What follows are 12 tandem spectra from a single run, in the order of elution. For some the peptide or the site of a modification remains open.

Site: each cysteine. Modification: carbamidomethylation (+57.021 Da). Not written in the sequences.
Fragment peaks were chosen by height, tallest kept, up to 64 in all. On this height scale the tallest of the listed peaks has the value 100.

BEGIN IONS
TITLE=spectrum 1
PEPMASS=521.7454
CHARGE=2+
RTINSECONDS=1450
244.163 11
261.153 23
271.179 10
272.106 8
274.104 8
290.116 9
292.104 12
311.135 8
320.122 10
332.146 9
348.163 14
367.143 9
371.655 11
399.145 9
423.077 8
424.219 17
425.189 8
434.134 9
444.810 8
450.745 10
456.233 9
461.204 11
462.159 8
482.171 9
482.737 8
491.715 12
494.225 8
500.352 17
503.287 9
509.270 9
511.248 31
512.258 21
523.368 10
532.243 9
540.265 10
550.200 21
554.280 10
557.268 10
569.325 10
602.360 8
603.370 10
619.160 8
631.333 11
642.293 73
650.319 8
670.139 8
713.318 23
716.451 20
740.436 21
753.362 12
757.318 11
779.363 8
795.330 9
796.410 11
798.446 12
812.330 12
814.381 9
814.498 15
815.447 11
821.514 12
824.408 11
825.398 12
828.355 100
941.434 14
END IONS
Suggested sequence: TLDAMSYNK (confidence 99%)
Theoretical neutral mass: 1041.4801 Da
Precursor mass error: -3.7 ppm
Matched intensity: 37%
Fragment annotation: 261.153: y2, 424.219: y3, 511.248: y4, 642.293: y5, 713.318: y6, 828.355: y7, 941.434: y8, 532.243: b5, 494.225: y4-NH3, 348.163: y6-H2O(2+), 272.106: int(AMS-H2O), 290.116: int(AMS)

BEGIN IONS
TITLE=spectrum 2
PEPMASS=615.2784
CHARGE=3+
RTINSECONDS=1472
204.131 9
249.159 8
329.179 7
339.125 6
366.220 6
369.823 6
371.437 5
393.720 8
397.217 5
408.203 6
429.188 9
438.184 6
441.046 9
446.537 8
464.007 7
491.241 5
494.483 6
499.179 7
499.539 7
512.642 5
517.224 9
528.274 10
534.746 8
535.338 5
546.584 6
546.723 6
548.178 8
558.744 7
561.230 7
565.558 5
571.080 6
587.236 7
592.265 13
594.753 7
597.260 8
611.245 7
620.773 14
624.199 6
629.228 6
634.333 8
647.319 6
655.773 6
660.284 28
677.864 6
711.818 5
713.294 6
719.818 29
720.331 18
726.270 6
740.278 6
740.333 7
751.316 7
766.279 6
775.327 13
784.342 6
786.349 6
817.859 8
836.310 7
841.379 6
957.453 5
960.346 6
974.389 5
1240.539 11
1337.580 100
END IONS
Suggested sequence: YLETPGDDNEHAHFAK (confidence 90%)
Theoretical neutral mass: 1842.8173 Da
Precursor mass error: -2.1 ppm
Matched intensity: 39%
Fragment annotation: 534.746: y9(2+), 592.265: y10(2+), 1240.539: y11, 620.773: y11(2+), 1337.580: y12, 719.818: y13(2+), 784.342: y14(2+), 660.284: y12-H2O(2+), 775.327: y14-H2O(2+), 249.159: a2, 499.179: int(PGDDN)

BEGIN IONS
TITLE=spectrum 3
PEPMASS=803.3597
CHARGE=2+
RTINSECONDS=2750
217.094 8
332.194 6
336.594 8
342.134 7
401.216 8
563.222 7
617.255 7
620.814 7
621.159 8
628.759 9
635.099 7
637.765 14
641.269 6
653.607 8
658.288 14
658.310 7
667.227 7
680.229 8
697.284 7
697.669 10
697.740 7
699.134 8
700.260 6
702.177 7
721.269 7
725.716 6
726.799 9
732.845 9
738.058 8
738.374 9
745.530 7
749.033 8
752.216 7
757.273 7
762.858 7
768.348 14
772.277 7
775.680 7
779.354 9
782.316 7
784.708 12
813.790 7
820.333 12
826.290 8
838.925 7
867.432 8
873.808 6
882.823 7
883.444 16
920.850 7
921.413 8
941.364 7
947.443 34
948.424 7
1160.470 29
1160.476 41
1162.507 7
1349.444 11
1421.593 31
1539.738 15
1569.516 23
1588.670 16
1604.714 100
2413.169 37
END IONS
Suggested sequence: LAFNPDQVDSDGDGR (confidence 90%)
Theoretical neutral mass: 1604.7067 Da
Precursor mass error: -1.1 ppm
Matched intensity: 19%
Fragment annotation: 721.269: y7, 820.333: y8, 1160.476: y11, 637.765: y12(2+), 1421.593: y13, 332.194: b3, 658.310: b6, 628.759: y12-H2O(2+), 768.348: b7-H2O, 867.432: b8-H2O

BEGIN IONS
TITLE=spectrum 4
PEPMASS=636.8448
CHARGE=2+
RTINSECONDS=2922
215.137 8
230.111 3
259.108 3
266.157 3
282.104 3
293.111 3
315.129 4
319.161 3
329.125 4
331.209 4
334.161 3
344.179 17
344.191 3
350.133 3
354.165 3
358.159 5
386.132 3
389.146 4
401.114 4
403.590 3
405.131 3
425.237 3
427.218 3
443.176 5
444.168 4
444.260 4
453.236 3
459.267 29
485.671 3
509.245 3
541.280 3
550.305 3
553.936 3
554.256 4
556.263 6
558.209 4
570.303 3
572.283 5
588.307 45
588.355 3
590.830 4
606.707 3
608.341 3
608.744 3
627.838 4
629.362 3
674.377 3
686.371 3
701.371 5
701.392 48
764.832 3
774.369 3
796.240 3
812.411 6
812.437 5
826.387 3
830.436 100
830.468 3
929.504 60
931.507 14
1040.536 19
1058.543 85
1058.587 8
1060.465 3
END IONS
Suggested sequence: TLEVEIEQGVR (confidence 99%)
Theoretical neutral mass: 1271.6721 Da
Precursor mass error: +2.3 ppm
Matched intensity: 72%
Fragment annotation: 331.209: y3, 459.267: y4, 588.307: y5, 701.392: y6, 830.436: y7, 929.504: y8, 1058.543: y9, 215.137: b2, 344.179: b3, 572.283: b5, 570.303: y5-H2O, 812.437: y7-H2O, 1040.536: y9-H2O, 425.237: b4-H2O, 627.838: parent-H2O(2+), 315.129: int(EQG), 358.159: int(EVE)

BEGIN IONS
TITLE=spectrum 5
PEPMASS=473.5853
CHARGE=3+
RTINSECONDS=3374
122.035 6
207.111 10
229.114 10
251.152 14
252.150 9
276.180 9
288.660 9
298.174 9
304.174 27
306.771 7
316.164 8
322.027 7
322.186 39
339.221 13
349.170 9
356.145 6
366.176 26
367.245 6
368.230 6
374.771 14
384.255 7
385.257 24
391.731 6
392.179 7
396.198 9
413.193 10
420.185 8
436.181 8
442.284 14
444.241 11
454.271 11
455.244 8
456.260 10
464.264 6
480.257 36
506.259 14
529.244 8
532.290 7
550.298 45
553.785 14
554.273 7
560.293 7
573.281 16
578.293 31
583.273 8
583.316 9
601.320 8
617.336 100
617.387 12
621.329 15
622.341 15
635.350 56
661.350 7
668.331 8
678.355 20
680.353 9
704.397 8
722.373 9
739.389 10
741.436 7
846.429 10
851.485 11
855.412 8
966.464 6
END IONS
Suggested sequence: AIHLDAYYSPLR (confidence 90%)
Theoretical neutral mass: 1417.7354 Da
Precursor mass error: -0.9 ppm
Matched intensity: 42%
Fragment annotation: 385.257: y3, 635.350: y5, 322.186: b3, 550.298: b5, 621.329: b6, 367.245: y3-H2O, 368.230: y3-NH3, 454.271: y4-H2O, 617.336: y5-H2O, 966.464: y8-H2O, 304.174: b3-H2O, 532.290: b5-H2O, 298.174: int(SPL), 366.176: int(HLD)

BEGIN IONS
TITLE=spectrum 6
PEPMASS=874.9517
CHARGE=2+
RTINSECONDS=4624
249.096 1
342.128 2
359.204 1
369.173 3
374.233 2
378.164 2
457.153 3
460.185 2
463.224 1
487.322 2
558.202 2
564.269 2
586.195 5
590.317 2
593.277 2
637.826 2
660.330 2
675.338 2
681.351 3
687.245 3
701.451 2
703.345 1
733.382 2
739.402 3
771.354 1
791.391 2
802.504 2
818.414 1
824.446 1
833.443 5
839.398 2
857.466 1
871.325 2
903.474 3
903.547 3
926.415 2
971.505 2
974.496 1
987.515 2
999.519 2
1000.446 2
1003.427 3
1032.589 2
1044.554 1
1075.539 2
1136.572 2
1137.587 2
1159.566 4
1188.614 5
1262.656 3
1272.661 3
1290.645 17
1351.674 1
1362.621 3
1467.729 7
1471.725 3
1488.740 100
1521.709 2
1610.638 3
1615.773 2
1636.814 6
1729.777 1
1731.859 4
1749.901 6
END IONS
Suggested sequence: LFPEDDETTTILNIK (confidence 99%)
Theoretical neutral mass: 1747.8880 Da
Precursor mass error: +0.5 ppm
Matched intensity: 49%
Fragment annotation: 374.233: y3, 487.322: y4, 701.451: y6, 802.504: y7, 903.547: y8, 1032.589: y9, 1262.656: y11, 1488.740: y13, 818.414: y14(2+), 1471.725: y13-NH3, 342.128: int(PED), 457.153: int(PEDD), 586.195: int(PEDDE), 687.245: int(PEDDET)
Probable co-eluting peptide: VFSIIITNTVDSVPSR/2 at m/z 874.48, with 359.204: y3, 660.330: y6, 1075.539: y10, 1188.614: y11

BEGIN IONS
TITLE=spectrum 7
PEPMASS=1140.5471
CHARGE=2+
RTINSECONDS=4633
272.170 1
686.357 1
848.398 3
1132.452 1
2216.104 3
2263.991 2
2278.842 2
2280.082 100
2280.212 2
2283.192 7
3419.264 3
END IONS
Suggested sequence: LPTM(ox)VQYAGDVELPDTFDPR (confidence 60%)
Fragment annotation: 272.170: y2, 686.357: b6, 2280.082: parent

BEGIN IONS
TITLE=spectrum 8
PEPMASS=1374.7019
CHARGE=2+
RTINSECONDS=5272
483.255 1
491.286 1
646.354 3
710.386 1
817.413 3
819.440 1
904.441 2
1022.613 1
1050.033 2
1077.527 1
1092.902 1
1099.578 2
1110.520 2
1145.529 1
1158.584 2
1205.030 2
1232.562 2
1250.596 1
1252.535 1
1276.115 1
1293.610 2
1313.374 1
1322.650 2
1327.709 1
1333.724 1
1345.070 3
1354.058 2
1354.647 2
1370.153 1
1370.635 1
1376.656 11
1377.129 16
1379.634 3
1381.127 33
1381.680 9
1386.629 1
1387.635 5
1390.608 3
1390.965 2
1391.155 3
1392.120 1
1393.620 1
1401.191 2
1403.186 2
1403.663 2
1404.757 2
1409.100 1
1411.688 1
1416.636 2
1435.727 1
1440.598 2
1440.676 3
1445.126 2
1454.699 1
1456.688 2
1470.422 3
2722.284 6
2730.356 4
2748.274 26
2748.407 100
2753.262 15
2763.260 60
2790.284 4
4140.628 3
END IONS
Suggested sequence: GLSPDALYSATVFVQTPNLEGPGVSTK (confidence 60%)
Fragment annotation: 491.286: y5, 1327.709: y13, 817.413: b8, 904.441: b9, 1322.650: b13, 2748.407: parent

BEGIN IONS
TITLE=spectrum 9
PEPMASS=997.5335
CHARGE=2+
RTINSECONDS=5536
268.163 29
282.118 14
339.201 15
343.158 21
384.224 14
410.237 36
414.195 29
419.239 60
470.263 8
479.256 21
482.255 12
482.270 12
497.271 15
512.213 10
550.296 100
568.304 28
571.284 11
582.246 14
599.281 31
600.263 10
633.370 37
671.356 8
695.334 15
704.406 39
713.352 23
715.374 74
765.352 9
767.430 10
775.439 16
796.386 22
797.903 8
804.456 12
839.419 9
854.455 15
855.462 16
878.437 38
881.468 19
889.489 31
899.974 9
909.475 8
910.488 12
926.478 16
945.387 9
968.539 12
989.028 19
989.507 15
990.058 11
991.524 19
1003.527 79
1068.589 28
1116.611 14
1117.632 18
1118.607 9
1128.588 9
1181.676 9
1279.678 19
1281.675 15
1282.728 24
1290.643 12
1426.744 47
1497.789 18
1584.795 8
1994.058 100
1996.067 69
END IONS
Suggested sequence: VENANALTITLSTLAFTSK (confidence 90%)
Theoretical neutral mass: 1993.0732 Da
Precursor mass error: -10.4 ppm
Matched intensity: 27%
Fragment annotation: 482.255: y4, 767.430: y7, 854.455: y8, 1068.589: y10, 1181.676: y11, 1282.728: y12, 343.158: b3, 414.195: b4, 599.281: b6, 926.478: b9, 582.246: b6-NH3, 695.334: b7-NH3, 796.386: b8-NH3, 909.475: b9-NH3, 571.284: a6, 989.028: parent-NH3(2+), 1994.058: parent, 855.462: y8 M+1

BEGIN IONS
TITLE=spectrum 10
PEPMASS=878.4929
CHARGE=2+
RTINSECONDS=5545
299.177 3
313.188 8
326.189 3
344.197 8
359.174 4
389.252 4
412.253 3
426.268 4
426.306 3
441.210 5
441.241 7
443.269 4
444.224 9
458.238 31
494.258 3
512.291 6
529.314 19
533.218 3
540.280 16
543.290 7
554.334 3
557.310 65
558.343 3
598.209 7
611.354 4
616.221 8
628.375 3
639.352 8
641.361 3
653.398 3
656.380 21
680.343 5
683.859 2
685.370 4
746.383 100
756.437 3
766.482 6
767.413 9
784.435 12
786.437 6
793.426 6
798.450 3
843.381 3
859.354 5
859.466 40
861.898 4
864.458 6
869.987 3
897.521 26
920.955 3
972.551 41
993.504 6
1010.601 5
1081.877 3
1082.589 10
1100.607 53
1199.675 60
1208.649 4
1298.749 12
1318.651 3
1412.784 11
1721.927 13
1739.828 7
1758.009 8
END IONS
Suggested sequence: MIVNVVQILPMETLR (confidence 99%)
Theoretical neutral mass: 1754.9787 Da
Precursor mass error: -4.2 ppm
Matched intensity: 78%
Fragment annotation: 389.252: y3, 746.383: y6, 859.466: y7, 972.551: y8, 1100.607: y9, 1199.675: y10, 1298.749: y11, 1412.784: y12, 756.437: y13(2+), 344.197: b3, 458.238: b4, 557.310: b5, 656.380: b6, 784.435: b7, 897.521: b8, 1010.601: b9, 1082.589: y9-H2O, 641.361: y11-NH3(2+), 326.189: b3-H2O, 441.210: b4-NH3, 540.280: b5-NH3, 639.352: b6-NH3, 767.413: b7-NH3, 529.314: a5, 869.987: parent-NH3(2+), 313.188: int(VNV), 412.253: int(VNVV), 426.268: int(IVNV), 441.241: int(NVVQ)

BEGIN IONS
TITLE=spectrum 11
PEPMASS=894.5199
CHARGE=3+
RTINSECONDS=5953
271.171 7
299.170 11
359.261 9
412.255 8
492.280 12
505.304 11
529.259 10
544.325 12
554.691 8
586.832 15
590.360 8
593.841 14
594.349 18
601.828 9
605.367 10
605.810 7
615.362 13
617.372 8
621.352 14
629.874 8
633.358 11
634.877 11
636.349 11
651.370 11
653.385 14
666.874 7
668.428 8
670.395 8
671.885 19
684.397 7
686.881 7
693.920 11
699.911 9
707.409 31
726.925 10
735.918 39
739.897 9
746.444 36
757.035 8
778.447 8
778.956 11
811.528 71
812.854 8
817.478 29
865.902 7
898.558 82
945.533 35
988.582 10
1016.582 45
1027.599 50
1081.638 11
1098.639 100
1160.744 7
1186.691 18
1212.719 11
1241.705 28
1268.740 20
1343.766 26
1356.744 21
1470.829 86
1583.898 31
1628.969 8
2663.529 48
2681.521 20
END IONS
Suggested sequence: DKYILLAQAVAVGAGIAESPIEIIVK (confidence 99%)
Theoretical neutral mass: 2680.5415 Da
Precursor mass error: -1.4 ppm
Matched intensity: 63%
Fragment annotation: 359.261: y3, 811.528: y7, 898.558: y8, 1027.599: y9, 1098.639: y10, 1268.740: y12, 634.877: y12(2+), 670.395: y13(2+), 1081.638: y22(2+), 633.358: b5, 746.444: b6, 817.478: b7, 945.533: b8, 1016.582: b9, 1186.691: b11, 593.841: b11(2+), 671.885: b13(2+), 707.409: b14(2+), 1470.829: b15, 735.918: b15(2+), 1583.898: b16, 505.304: y9-H2O(2+), 605.367: a5, 988.582: a9, 299.170: int(QAV)

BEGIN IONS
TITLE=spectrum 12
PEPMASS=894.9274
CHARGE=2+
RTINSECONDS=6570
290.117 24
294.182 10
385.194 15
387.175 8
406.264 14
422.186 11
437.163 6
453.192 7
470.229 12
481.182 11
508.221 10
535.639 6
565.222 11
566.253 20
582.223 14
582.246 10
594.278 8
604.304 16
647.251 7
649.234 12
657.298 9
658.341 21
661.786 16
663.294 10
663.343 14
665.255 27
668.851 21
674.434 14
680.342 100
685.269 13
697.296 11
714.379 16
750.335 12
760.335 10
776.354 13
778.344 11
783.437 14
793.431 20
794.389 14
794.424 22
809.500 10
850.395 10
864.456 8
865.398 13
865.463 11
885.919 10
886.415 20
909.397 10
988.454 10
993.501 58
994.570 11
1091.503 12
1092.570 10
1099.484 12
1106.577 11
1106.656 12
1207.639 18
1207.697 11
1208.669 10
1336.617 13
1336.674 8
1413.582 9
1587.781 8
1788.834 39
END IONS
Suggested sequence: MASYETIEAIWAEFK (confidence 99%)
Theoretical neutral mass: 1787.8440 Da
Precursor mass error: -2.1 ppm
Matched intensity: 39%
Fragment annotation: 294.182: y2, 680.342: y5, 793.431: y6, 864.456: y7, 993.501: y8, 1106.577: y9, 1207.639: y10, 1336.674: y11, 668.851: y11(2+), 290.117: b3, 582.223: b5, 665.255: b6-H2O, 778.344: b7-H2O, 1091.503: b10-H2O, 885.919: parent-H2O(2+), 886.415: parent-NH3(2+)

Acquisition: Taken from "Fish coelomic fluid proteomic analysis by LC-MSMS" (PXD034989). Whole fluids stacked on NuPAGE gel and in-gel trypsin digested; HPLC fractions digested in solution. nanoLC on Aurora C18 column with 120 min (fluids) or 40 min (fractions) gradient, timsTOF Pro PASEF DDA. Proteolytic enzyme: trypsin. Data acquired on timsTOF Pro.